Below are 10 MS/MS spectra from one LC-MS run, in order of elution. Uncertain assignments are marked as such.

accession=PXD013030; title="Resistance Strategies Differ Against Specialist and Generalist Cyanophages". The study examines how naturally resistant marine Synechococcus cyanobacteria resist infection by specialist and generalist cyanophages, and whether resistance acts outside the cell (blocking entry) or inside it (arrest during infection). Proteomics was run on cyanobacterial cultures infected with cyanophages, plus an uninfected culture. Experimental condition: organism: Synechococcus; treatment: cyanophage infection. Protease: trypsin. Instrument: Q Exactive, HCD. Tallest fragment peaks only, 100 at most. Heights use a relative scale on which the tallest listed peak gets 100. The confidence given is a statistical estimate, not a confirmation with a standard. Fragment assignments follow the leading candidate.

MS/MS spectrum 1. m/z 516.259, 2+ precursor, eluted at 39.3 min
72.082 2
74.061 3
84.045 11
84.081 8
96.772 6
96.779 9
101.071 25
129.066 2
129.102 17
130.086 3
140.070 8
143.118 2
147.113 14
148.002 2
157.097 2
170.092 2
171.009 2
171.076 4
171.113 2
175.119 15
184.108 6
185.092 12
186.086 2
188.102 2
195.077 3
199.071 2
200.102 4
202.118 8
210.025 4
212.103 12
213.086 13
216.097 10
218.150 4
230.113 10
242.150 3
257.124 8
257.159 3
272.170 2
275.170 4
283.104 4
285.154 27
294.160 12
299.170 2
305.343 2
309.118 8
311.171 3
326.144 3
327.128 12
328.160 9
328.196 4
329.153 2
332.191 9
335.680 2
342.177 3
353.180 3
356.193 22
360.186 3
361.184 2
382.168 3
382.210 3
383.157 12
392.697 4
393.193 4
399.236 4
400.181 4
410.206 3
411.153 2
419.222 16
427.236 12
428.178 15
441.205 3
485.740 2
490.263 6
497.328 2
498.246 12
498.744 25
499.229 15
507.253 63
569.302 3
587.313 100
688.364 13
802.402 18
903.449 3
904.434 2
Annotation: 147.113: y1 +K | 218.150: y2 +A | 275.170: y3 +G | 332.191: y4 +G | 419.222: y5 +S | 490.263: y6 +A | 587.313: y7 +P | 294.160: y7(2+) | 688.364: y8 +T | 802.402: y9 +N | 903.449: y10 +T | 230.113: b2 +QT | 129.102: y1-H2O | 130.086: y1-NH3 | 257.159: y3-H2O | 569.302: y7-H2O | 285.154: y7-H2O(2+) | 335.680: y8-H2O(2+) | 392.697: y9-H2O(2+) | 393.193: y9-NH3(2+) | 212.103: b2-H2O | 213.086: b2-NH3 | 326.144: b3-H2O | 327.128: b3-NH3 | 428.178: b4-NH3 | 101.071: a1 | 202.118: a2 | 507.253: precursor-H2O(2+) | 129.066: GA internal | 186.086: GGA internal | 188.102: TN-CO internal | 216.097: TN internal | 441.205: PASGGA internal | 74.061: T immonium | 84.045: Q-NH3 immonium | 84.081: K-NH3 immonium
Sequence: QTNTPASGGAK - firm, 99%
Cleavages seen: 10 of 10
Observed mass: 1030.503 Da

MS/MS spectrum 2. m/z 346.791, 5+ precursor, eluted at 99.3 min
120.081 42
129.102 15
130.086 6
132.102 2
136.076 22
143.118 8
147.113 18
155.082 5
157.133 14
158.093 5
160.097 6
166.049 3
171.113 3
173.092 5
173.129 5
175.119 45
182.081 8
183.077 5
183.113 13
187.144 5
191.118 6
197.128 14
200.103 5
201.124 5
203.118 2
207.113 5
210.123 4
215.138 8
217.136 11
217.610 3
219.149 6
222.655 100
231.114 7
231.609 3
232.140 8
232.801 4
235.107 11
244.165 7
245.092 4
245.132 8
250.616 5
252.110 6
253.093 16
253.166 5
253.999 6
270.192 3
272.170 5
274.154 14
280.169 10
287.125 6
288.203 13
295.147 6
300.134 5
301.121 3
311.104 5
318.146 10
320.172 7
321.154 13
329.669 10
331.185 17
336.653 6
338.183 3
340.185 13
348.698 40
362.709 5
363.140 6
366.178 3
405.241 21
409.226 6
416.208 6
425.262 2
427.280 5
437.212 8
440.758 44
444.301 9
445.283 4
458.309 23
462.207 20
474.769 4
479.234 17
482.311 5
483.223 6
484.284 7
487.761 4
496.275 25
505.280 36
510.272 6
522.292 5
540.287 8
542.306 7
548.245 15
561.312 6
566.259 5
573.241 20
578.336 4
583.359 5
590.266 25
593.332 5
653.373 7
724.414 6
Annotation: 175.119: y1 +R | 444.301: y3 +LR | 222.655: y3(2+) | 280.169: y4(2+) +D | 348.698: y5(2+) +H | 232.801: y5(3+) | 405.241: y6(2+) +L | 440.758: y7(2+) +A | 505.280: y8(2+) +E | 479.234: b4 | 158.093: y1-NH3 | 427.280: y3-NH3 | 542.306: y4-NH3 | 340.185: y5-NH3(2+) | 496.275: y8-H2O(2+) | 210.123: b2-H2O | 462.207: b4-NH3 | 231.114: b4-H2O(2+) | 231.609: b4-NH3(2+) | 590.266: b5-NH3 | 295.147: b5-H2O(2+) | 416.208: b7-H2O(2+) | 252.110: HN internal | 253.093: HD internal | 270.192: LR internal | 366.178: LHD internal | 437.212: ALHD internal
Sequence: QVHNQLEALHDLRR via the M+1 peak - firm, 98%
Cleavages seen: 8 of 13
Observed mass: 1728.919 Da (M+1 peak)

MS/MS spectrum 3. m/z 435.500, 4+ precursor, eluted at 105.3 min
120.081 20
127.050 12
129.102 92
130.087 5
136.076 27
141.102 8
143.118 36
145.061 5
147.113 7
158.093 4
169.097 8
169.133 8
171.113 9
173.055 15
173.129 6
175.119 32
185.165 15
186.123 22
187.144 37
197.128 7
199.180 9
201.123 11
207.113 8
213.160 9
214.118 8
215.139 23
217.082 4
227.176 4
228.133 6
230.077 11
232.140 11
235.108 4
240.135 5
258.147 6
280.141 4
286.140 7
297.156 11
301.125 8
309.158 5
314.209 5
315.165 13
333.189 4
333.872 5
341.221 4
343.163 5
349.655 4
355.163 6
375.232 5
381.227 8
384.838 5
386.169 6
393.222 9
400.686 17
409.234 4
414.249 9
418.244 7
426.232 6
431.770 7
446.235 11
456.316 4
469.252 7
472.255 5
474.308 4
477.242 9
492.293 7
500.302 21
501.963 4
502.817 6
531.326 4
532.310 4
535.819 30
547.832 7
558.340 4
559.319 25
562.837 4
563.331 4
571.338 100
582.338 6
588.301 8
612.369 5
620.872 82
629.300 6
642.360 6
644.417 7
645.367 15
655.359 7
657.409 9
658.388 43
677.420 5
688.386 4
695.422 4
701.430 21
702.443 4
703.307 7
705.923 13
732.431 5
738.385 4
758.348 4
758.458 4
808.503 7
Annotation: 175.119: y1 +R | 409.234: y3 +PH | 375.232: y6(2+) +IAR | 431.770: y7(2+) +I | 500.302: y8(2+) +H | 333.872: y8(3+) | 535.819: y9(2+) +A | 571.338: y10(2+) +A | 381.227: y10(3+) | 620.872: y11(2+) +V | 414.249: y11(3+) | 677.420: y12(2+) +L | 705.923: y13(2+) +G | 214.118: b2 +(cam)-VG | 386.169: b4 +DG | 158.093: y1-NH3 | 732.431: y6-NH3 | 612.369: y11-NH3(2+) | 129.102: a1 | 186.123: a2 | 230.077: GDG internal | 280.141: AAH internal | 286.140: DGL internal | 341.221: GLVA internal | 343.163: GDGL internal | 393.222: AAHI internal
Sequence: (cam)-VGDGLVAAHIIARPHR - fair, 65%
Observed mass: 1737.971 Da

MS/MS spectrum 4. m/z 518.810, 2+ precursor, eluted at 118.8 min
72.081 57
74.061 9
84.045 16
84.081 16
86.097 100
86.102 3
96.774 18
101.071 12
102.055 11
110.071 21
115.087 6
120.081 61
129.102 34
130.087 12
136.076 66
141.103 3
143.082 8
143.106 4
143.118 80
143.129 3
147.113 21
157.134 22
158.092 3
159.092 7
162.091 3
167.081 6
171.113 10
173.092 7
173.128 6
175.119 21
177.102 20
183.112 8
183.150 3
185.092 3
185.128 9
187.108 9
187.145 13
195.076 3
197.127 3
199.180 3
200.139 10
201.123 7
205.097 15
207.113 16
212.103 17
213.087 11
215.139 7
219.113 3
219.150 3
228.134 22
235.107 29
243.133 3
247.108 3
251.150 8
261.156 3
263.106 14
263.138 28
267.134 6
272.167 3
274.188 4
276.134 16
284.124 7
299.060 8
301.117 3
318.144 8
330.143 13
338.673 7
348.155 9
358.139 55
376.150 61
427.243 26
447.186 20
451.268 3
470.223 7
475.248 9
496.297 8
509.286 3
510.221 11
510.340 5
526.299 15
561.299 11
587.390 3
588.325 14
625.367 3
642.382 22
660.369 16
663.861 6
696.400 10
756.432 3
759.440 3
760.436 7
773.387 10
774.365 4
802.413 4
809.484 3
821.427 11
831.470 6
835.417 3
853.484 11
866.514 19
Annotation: 147.113: y1 +K | 510.340: y4 +HLI | 625.367: y5 +D | 696.400: y6 +A | 809.484: y7 +L | 866.514: y8 +G | 171.113: b1 +(cam)-L | 228.134: b2 +G | 129.102: y1-H2O | 130.087: y1-NH3 | 143.118: a1 | 200.139: a2 | 84.081: K-NH3 immonium | 86.097: L/I immonium | 110.071: H immonium
Sequence: (cam)-LGLADHLIK - fair, 70%
Observed mass: 1035.605 Da

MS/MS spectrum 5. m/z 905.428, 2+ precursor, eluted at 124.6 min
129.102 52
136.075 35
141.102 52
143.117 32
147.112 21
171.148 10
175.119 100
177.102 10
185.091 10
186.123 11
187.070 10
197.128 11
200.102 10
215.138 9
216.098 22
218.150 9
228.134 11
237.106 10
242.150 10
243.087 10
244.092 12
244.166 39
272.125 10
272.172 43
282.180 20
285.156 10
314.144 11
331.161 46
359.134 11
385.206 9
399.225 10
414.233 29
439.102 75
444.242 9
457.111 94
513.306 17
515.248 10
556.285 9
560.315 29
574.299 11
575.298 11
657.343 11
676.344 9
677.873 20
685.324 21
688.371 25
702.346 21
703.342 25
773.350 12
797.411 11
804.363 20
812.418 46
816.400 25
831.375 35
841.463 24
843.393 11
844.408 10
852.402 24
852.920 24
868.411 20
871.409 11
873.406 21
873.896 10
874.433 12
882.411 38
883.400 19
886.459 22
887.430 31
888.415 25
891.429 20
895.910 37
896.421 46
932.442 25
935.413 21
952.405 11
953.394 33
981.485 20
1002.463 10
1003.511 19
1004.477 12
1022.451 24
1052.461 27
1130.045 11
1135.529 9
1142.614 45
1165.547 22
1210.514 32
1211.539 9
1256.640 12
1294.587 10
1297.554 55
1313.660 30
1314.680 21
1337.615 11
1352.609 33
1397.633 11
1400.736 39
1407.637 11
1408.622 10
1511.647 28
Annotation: 175.119: y1 +R | 935.413: y8 | 1022.451: y9 +S | 1210.514: y11 +GM | 1297.554: y12 +S | 1511.647: y14 +DV | 414.233: b3 +K(cam)LD | 513.306: b4 +V | 932.442: b9 | 1407.637: b13 | 515.248: y4-NH3 | 804.363: y15-NH3(2+) | 282.180: b2-NH3 | 896.421: precursor-H2O(2+)
Sequence: K(cam)LDVSGMSGNTMEIDR - tentative, 55%
Observed mass: 1808.841 Da

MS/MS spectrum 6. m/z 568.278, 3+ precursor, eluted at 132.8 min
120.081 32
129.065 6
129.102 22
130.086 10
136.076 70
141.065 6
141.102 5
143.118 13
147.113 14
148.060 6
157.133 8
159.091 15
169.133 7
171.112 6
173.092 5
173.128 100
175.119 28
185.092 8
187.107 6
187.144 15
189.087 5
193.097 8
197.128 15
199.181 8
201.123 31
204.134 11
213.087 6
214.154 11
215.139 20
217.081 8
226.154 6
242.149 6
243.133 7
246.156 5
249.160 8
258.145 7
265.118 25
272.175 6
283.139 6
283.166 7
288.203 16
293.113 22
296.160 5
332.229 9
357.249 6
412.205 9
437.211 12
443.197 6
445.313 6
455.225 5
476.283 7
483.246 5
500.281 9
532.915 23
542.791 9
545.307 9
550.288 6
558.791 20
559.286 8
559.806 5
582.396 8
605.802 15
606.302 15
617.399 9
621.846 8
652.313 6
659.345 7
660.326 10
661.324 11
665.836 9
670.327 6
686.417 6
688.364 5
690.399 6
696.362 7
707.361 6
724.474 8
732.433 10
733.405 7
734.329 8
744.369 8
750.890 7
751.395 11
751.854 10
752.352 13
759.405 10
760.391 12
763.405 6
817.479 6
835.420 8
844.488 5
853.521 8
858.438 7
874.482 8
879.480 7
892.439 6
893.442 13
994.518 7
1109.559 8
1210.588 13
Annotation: 147.113: y1 +K | 332.229: y2 +K(cam) | 445.313: y3 +L | 617.399: y5 +TA | 732.433: y6 +D | 879.480: y7 +F | 994.518: y8 +D | 1109.559: y9 +D | 1210.588: y10 +T | 605.802: y10(2+) | 670.327: y11(2+) +E | 751.854: y12(2+) +Y | 201.123: b2 +SL | 129.102: y1-H2O | 130.086: y1-NH3 | 661.324: y11-H2O(2+) | 173.128: a2 | 120.081: F immonium | 136.076: Y immonium | 606.302: y10(2+)+i | 752.352: y12(2+)+i
Sequence: SLYETDDFDTALK(cam)K - fair, 75%
Observed mass: 1701.812 Da

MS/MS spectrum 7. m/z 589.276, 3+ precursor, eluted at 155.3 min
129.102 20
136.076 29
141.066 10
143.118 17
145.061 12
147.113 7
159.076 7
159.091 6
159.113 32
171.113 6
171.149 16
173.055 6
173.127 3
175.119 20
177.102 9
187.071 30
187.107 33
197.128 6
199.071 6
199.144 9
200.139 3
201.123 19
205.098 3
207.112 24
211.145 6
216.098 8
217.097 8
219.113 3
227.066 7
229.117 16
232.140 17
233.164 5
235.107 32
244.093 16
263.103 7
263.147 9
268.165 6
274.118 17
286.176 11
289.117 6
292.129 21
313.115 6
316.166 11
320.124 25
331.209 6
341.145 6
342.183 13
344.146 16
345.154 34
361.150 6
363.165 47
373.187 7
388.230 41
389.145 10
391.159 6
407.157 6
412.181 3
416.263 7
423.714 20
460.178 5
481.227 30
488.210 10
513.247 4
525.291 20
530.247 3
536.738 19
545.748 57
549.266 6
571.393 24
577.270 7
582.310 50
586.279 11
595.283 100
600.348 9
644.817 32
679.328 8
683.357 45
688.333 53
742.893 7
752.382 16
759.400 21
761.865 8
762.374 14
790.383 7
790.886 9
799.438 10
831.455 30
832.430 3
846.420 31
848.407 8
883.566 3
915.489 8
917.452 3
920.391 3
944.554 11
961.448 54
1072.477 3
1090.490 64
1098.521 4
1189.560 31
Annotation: 175.119: y1 +R | 232.140: y2 +G | 331.209: y3 +V | 388.230: y4 +G | 525.291: y5 +H | 263.147: y5(2+) | 582.310: y6 +G | 683.357: y7 +T | 342.183: y7(2+) | 846.420: y8 +Y | 423.714: y8(2+) | 961.448: y9 +D | 481.227: y9(2+) | 1090.490: y10 +E | 545.748: y10(2+) | 1189.560: y11 +V | 595.283: y11(2+) | 644.817: y12(2+) +V | 688.333: y13(2+) +S | 761.865: y14(2+) +F | 790.383: y15(2+) +G | 187.071: b2 +AN(deam) | 244.093: b3 +G | 391.159: b4 +F | 920.391: b9 | 1072.477: y10-H2O | 536.738: y10-H2O(2+) | 586.279: y11-H2O(2+) | 679.328: y13-H2O(2+) | 227.066: b3-NH3 | 460.178: b5-H2O | 159.076: a2 | 216.098: a3 | 363.165: a4 | 145.061: N(deam)G-CO internal | 159.113: SV-CO internal | 171.149: VV-CO internal | 173.055: N(deam)G internal | 177.102: GF-CO internal | 187.107: SV internal | 199.144: VV internal | 201.123: VE-CO internal | 205.098: GF internal | 207.112: FS-CO internal | 217.097: FS-H2O internal | 229.117: VE internal | 235.107: FS internal | 268.165: SVV-H2O internal | 274.118: GFS-H2O internal | 286.176: SVV internal | 292.129: GFS internal | 320.124: N(deam)GF internal | 344.146: VED internal | 407.157: N(deam)GFS internal | 136.076: Y immonium | 790.886: y15(2+)+i
Sequence: AN(deam)GFSVVEDYTGHGVGR - good, 95%
Cleavages seen: 15 of 16
Observed mass: 1764.806 Da

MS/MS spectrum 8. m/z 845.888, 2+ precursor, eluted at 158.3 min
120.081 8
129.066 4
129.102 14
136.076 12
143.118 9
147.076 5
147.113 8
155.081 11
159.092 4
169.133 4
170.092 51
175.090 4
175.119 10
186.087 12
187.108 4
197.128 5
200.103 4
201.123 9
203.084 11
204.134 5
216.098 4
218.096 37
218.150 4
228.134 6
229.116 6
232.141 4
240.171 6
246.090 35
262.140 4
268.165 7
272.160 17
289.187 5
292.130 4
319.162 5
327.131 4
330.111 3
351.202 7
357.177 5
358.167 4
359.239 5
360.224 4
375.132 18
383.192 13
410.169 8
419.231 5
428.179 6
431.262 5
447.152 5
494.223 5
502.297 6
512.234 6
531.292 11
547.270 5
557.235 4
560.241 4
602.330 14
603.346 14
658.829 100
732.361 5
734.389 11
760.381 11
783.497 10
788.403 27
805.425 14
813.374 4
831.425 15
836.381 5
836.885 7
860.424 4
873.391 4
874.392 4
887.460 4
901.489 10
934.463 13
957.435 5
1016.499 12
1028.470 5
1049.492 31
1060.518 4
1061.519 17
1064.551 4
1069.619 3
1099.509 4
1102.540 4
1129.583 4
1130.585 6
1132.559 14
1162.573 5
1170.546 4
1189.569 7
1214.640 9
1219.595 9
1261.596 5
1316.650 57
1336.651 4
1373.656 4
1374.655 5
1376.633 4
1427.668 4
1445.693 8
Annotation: 147.113: y1 +K | 218.150: y2 +A | 289.187: y3 +A | 360.224: y4 +A | 431.262: y5 +A | 502.297: y6 +A | 603.346: y7 +T | 734.389: y8 +M | 805.425: y9 +A | 934.463: y10 +E | 1049.492: y11 +D | 1162.573: y12 +I | 1219.595: y13 +G | 1316.650: y14 +P | 658.829: y14(2+) | 1445.693: y15 +E | 246.090: b2 +(cam)-GM | 375.132: b3 +E | 129.102: y1-H2O | 201.123: y2-NH3 | 272.160: y3-NH3 | 788.403: y9-NH3 | 218.096: a2 | 836.885: precursor-H2O(2+) | 155.081: PG internal | 175.090: AM-CO internal | 203.084: AM internal | 229.116: ID internal | 268.165: PGI internal | 383.192: PGID internal | 447.152: DEAM internal | 512.234: PGIDE internal
Sequence: (cam)-GMEPGIDEAMTAAAAAK - tentative, 60%; GM(cam)EPGIDEAMTAAAAAK - speculative, 10%
The site of the modification is ambiguous.
Observed mass: 1689.761 Da

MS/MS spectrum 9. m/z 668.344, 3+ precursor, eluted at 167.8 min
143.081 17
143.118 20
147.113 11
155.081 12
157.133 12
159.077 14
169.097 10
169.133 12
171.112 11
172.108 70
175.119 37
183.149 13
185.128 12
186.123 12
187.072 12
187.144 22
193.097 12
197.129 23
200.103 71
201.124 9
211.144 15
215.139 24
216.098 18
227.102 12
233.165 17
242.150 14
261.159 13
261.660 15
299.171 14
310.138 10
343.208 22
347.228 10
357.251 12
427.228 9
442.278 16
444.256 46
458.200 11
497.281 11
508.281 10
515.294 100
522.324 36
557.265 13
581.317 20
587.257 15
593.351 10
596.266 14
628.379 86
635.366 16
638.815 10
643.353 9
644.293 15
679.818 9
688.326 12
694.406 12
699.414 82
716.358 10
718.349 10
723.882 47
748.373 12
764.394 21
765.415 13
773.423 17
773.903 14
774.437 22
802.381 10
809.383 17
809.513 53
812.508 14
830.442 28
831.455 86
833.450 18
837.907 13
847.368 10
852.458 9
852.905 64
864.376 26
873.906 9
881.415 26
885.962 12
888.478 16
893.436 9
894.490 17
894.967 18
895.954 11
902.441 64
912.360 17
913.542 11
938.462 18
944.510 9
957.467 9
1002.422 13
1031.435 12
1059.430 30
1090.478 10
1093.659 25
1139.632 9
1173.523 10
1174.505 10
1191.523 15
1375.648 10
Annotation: 175.119: y1 +R | 343.208: y3 +PA | 172.108: y3(2+) | 444.256: y4 +T | 515.294: y5 +A | 628.379: y6 +L | 699.414: y7 +A | 913.542: y9 +TL | 1139.632: y11 +PE | 723.882: y14(2+) +GLD(na) | 773.423: y15(2+) +V | 830.442: y16(2+) +N | 216.098: b2 +TN | 458.200: b4 +QN | 557.265: b5 +V | 864.376: b8 +GLD(na) | 1090.478: b10 +PE | 1191.523: b11 +T | 1375.648: b13 +LA | 427.228: y4-NH3 | 497.281: y5-H2O | 885.962: y17-NH3(2+) | 1173.523: b11-H2O | 1174.505: b11-NH3
Sequence: TNQNVGLDPETLALATPAR with a sodium ion in place of a proton (+21.982 Da); the site is not settled - good, 90%
Observed mass: 2002.010 Da

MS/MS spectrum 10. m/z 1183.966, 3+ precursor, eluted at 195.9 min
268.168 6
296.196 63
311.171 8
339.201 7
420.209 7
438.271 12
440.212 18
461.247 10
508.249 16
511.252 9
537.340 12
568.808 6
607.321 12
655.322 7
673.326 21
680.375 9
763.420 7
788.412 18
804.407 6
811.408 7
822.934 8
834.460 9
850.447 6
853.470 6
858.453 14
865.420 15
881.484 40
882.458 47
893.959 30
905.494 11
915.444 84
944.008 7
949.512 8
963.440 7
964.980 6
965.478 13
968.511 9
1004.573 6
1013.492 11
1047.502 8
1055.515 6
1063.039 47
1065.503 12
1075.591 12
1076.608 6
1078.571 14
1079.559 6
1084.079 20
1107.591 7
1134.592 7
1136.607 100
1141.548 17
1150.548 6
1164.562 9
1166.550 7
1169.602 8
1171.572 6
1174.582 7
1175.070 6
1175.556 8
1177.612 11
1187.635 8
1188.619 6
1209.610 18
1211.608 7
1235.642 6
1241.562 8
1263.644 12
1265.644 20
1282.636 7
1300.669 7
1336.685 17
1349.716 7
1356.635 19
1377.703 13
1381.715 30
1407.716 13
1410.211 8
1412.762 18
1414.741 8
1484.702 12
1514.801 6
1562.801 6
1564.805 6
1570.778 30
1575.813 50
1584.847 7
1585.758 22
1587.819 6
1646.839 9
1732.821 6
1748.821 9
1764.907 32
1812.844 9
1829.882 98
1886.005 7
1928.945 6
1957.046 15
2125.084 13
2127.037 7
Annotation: 881.484: y9 | 968.511: y10 +S | 1136.607: y12 +PA | 568.808: y12(2+) | 1265.644: y13 +E | 1336.685: y14 +A | 1407.716: y15 +A | 1575.813: y17 +PA | 788.412: y17(2+) | 1646.839: y18 +A | 1235.642: y27(2+) | 680.375: b7 | 811.408: b8 +M | 882.458: b9 +A | 1078.571: b11 +PV | 1209.610: b12 +M | 1377.703: b14 +PA | 865.420: b9-NH3 | 1349.716: a14 | 1177.612: precursor-NH3(3+) | 268.168: LPG internal | 311.171: APAA internal | 339.201: AVAP internal | 440.212: PAAAE internal
Sequence: NLPGQAVMAPVMPAP(ox)VAAAVAPAAAEPASPPPAATATR via the M+2 peak - fair, 65%; NLPGQAVMAPVMPAPVAAAVAP(ox)AAAEPASPPPAATATR via the M+2 peak - speculative, 20%
The site of the modification is ambiguous.
Observed mass: 3548.876 Da (M+2 peak)